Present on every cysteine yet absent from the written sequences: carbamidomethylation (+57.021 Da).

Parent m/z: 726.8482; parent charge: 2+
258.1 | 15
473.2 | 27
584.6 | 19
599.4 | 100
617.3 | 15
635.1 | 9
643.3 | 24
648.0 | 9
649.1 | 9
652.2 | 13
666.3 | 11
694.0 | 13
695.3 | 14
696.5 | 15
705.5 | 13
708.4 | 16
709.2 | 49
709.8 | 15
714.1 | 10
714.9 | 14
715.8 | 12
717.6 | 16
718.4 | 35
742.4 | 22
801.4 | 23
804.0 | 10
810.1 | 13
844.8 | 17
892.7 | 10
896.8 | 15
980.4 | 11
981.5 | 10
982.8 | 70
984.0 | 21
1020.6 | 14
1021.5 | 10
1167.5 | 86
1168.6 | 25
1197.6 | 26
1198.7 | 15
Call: WVM(+15.99)DYVGIYYK
Confidence in the match: near certain, 99%
Next best: none
Mods: oxidation on M3 | Explained intensity: 27% | Cleavages seen: 5 of 10 | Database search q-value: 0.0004 | Residues whose order the peaks leave open: W1-V2, D4-Y5, G7-I8, Y9-K11
Ions assigned: a2+ = 258.1, y3+ = 473.2, y5+ = 643.3, y6+ = 742.4, b8+ = 980.4, y8+ = 1020.6, y8+ iso1 = 1021.5, y9+ = 1167.5, y9+ iso1 = 1168.6

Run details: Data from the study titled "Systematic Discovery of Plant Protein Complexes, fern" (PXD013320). The sample was taken from Ceratopteris richardii. Proteins were proteolysed with trypsin. Acquired on Orbitrap Fusion. The fragment scans are low resolution (about ±0.5 m/z).